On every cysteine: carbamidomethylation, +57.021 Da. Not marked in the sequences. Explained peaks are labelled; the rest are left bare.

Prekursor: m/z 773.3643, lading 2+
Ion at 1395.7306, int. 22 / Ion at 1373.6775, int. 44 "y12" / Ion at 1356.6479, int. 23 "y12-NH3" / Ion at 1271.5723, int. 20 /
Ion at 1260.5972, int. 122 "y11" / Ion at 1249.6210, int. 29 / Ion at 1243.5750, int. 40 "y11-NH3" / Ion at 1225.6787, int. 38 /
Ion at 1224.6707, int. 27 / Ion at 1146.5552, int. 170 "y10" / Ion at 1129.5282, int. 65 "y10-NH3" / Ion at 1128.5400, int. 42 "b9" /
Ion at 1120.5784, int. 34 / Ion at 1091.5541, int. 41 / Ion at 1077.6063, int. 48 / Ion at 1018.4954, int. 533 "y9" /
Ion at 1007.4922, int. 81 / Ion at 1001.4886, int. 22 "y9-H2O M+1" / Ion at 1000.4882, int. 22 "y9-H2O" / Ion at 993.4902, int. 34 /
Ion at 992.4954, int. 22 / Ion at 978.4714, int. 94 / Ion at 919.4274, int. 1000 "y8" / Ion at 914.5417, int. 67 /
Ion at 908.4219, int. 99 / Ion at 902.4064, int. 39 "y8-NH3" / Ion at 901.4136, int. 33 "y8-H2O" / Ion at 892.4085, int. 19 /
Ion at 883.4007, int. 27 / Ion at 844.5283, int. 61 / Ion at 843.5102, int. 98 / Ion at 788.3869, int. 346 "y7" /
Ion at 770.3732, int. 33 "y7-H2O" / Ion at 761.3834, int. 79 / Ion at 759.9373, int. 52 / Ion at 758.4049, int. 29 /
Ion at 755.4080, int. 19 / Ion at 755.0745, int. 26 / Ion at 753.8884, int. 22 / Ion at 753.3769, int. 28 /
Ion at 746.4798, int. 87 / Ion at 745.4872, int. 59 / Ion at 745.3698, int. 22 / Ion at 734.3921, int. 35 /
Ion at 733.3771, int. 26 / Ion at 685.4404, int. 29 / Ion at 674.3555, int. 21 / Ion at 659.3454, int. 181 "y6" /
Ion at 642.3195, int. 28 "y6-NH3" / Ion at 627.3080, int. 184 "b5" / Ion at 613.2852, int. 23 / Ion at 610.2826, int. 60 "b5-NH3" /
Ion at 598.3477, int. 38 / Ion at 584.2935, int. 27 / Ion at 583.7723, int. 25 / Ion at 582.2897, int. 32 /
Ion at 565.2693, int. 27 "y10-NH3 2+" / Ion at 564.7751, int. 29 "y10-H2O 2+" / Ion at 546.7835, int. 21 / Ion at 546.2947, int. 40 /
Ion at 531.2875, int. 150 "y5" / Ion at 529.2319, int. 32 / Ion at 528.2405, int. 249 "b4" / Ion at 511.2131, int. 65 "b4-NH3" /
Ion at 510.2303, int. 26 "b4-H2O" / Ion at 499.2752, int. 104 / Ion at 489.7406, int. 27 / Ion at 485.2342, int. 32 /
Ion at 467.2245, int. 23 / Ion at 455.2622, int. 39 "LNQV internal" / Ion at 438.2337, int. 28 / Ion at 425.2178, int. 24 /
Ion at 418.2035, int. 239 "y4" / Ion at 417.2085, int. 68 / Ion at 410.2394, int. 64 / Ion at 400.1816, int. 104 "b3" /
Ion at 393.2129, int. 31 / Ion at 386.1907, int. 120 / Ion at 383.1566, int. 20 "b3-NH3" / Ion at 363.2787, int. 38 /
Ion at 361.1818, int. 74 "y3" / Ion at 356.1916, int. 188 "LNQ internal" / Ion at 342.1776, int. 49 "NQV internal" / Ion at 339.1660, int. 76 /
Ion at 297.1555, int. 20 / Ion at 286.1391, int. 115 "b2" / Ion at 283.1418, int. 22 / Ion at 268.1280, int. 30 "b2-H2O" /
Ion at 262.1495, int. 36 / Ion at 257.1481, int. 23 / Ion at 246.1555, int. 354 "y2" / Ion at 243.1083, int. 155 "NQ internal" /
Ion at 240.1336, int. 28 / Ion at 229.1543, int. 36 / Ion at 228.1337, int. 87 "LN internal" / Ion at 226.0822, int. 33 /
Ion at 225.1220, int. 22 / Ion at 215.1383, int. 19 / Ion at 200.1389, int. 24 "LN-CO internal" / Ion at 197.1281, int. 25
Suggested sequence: [+43.0058]-ELNQVMEQLGDAR (99%)
PTMs: carbamylation on the N-terminus | Formula: C62H104N20O24S | Calculated mass: 1544.7253 Da | Error: -7.3 ppm | Species: Homo sapiens | Order taken from the database: A12-R13

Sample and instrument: The sample material stems from Homo sapiens. The sample: strain: BT-474; material: cultured breast cancer cells; extract: full proteome, hydrophilic strong anion exchange fractionation; fraction: 12. Digested with trypsin. The method of fragmentation was HCD.